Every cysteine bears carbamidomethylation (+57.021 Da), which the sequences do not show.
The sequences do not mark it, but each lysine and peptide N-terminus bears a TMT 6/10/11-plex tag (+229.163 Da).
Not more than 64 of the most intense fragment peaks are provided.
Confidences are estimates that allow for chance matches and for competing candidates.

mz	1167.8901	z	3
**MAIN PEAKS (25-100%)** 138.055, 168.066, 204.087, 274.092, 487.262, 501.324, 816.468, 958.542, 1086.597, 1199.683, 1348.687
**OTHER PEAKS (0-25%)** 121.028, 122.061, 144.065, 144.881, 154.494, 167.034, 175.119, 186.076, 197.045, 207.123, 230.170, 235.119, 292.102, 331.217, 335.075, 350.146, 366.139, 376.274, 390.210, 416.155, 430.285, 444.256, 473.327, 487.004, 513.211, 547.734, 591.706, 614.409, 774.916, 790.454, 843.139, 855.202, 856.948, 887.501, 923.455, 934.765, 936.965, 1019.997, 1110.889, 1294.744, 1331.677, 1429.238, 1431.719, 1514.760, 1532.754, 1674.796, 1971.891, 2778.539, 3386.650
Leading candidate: TVAISDAAQLPHDYCTT[Phospho]PGGTLFSTTPGGTR - 95%
Mods: phosphorylation on T17
Molecular formula: C145[13C]4H235N39[15N]O53PS
Precursor error: -0.0 ppm
Bonds covered: 15 of 30
Source protein: Eukaryotic translation initiation factor 4E-binding protein 2 (EIF4EBP2, Q13542)
Residues: 21-51
Neutral mass: 3500.648 Da
Residues the ladder does not order: S5-D6, P11-D13, Y14-T17, P18-L22, F23-T26, G28-T30
Annotation:
175.119: y_1
207.123: int. PH-CO
230.170: tag ion
235.119: int. PH
331.217: b_1
350.146: int. PHD
390.210: y_4
416.155: int. HDY
430.285: b_2
473.327: a_3
487.262: y_5
501.324: b_3
513.211: int. PHDY
614.409: b_4
774.916: b_13²⁺
816.468: b_6
887.501: b_7
923.455: y_9
958.542: b_8
1086.597: b_9
1199.683: b_10
1348.687: y_14
1431.719: y_15-H3PO4
1532.754: y_16-H3PO4

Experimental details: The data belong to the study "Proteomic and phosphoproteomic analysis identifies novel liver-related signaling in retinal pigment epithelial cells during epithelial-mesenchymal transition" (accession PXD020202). Origin (species): Homo sapiens. Protein cleavage by trypsin. Tandem mass spectra were obtained on Q Exactive. The software merged each recognised isotope cluster into one peak at charge 1.